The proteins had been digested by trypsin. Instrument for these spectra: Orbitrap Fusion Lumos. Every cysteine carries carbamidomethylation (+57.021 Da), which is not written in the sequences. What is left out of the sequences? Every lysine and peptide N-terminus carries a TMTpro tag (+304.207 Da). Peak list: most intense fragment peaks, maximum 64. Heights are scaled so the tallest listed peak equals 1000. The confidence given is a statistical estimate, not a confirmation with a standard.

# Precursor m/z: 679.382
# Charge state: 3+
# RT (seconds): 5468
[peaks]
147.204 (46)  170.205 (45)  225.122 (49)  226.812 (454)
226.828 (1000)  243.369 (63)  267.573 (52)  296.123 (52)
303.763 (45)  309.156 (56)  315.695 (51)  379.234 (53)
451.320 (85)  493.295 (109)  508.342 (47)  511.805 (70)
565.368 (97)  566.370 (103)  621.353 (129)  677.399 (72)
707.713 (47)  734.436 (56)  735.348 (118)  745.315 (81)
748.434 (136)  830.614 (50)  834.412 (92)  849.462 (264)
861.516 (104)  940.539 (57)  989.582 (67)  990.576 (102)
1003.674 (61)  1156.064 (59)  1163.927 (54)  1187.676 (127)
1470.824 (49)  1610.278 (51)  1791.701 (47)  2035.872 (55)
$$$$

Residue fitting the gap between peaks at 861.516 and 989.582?
Subtraction gives 128.066, which matches the residue mass of glutamine (Q) (128.059).

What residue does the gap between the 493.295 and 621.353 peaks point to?
The spacing of 128.058 matches glutamine (Q), whose residue mass is 128.059.

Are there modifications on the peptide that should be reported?
The answer is no.

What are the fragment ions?
677.399: y5; 748.434: y6 +A; 861.516: y7 +L; 989.582: y8 +Q; 1187.676: y10 +PT; 493.295: b2 +ST; 621.353: b3 +Q; 734.436: b4 +L; 849.462: b5 +D

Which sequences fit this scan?
- STQLDPTQLAIEFLR 0.99

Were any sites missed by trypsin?
Count: 0.

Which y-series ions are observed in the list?
y5, y6, y7, y8 and y10.